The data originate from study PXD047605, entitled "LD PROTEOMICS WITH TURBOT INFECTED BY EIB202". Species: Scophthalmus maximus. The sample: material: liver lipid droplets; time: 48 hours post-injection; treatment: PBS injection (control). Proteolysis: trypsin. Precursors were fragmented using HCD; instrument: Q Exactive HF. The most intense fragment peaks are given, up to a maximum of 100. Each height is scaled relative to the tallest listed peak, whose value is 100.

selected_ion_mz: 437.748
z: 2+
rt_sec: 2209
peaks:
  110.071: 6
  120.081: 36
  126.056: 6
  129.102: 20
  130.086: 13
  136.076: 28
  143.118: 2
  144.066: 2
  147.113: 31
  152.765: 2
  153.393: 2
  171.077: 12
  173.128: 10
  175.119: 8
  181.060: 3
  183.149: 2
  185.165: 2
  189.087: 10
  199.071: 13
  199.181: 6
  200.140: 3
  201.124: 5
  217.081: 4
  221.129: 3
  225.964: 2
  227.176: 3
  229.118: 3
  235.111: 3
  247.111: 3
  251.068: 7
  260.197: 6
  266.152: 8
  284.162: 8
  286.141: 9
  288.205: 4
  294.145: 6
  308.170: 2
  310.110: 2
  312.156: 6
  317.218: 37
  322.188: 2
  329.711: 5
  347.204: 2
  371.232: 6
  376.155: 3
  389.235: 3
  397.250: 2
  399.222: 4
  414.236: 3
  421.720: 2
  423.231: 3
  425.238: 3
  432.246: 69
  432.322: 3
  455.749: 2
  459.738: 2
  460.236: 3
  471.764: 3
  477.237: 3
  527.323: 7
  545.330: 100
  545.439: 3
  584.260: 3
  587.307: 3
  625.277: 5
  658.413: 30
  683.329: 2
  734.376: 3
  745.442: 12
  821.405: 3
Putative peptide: ESLIDGIK, 65% or ESILDGLK, 30%
Peak labels under the best match:
545.330: y5
432.246: y4
317.218: y3
147.113: y1
658.413: y6
129.102: y1-H2O
199.071: b2-H2O
130.086: y1-NH3
745.442: y7
173.128: int SL-CO
189.087: a2
286.141: int IDG
527.323: y5-H2O
260.197: y2
199.181: int LI-CO
312.156: b3-H2O
201.124: int SL
329.711: y6++
217.081: b2
399.222: int LIDG
425.238: b4-H2O
414.236: y4-H2O
227.176: int LI
229.118: int ID